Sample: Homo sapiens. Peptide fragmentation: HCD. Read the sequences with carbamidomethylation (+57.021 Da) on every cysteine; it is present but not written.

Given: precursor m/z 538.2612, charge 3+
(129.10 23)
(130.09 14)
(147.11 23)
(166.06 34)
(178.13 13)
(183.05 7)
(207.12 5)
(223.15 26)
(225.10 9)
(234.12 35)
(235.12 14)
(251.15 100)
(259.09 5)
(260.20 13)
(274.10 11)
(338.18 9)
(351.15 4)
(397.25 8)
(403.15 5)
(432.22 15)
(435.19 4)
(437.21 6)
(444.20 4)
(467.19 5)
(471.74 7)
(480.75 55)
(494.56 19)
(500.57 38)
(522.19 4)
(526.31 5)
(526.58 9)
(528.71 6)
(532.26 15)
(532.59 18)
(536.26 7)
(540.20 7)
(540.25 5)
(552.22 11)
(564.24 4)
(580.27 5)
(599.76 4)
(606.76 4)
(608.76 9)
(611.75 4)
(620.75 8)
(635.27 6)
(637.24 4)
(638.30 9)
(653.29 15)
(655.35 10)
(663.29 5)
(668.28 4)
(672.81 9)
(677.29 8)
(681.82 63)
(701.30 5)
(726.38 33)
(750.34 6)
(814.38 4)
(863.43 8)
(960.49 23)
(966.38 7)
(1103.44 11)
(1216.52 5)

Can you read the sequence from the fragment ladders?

Taking the precursor at m/z 538.2612 with its charge of 3+, we get a neutral mass of 1611.762 Da.

Take water plus a proton (19.018) as the start and read the y series from the C-terminus:
y1 147.11: +128.09 = K
y2 260.20: +113.09 = L/I
y3 397.25: +137.05 = H
y5 655.35: +258.10 = maybe E + E
y6 726.38: +71.03 = A
y7 863.43: +137.05 = H
y8 960.49: +97.06 = P
From the last y ion to the intact peptide (MH+): 652.28 = a stretch that the mass alone does not identify

b series, read from the N-terminus, beginning at a proton (1.007):
b2 251.15: +250.14 = a gap that could be H + L/I
b3 338.18: +87.03 = S
b(n) 653.29: +315.11 = a gap that could be E + W
b(n) 750.34: +97.05 = P
b(n) 1216.52: +466.18 = a stretch that the mass alone does not identify
From the last b ion to the whole peptide (MH+, less water): 378.24 = a stretch that the mass alone does not identify

Putting the steps together: [250.14]S[315.11]PHA[258.10]HLK. This is not a full sequence. Leu and Ile weigh the same, so both are written L.

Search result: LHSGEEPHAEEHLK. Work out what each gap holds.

250.14 Da is LH, whose residues add up to 250.143.
315.11 Da is GEE, whose residues add up to 315.107.
258.10 Da is EE, whose residues add up to 258.085.
Peptide mass: 1611.764 Da (calculated).

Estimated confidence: firm, 99%
Peaks accounted for: 129.10 y1-H2O+ | 130.09 y1-NH3+ | 147.11 y1+ | 207.12 internal PH-CO | 223.15 a2+ | 225.10 internal HS | 235.12 internal PH | 251.15 b2+ | 259.09 internal EE | 260.20 y2+ | 274.10 internal SGE | 338.18 b3+ | 397.25 y3+ | 403.15 internal SGEE | 432.22 y7++ | 435.19 b8-H2O++ | 444.20 b8++ | 467.19 internal HAEE | 471.74 y8-H2O++ | 480.75 y8++ | 500.57 y13+++ | 532.26 precursor-H2O+++ | 532.59 precursor-H2O+++ M+1 | 536.26 y9-H2O++ | 599.76 b11-H2O++ | 608.76 b11++ | 635.27 b6-H2O+ | 638.30 y11++ | 653.29 b6+ | 655.35 y5+ | 668.28 b12-H2O++ | 672.81 y12-H2O++ | 677.29 b12++ | 681.82 y12++ | 701.30 internal PHAEEH | 726.38 y6+ | 750.34 b7+ | 863.43 y7+ | 960.49 y8+ | 1216.52 b11+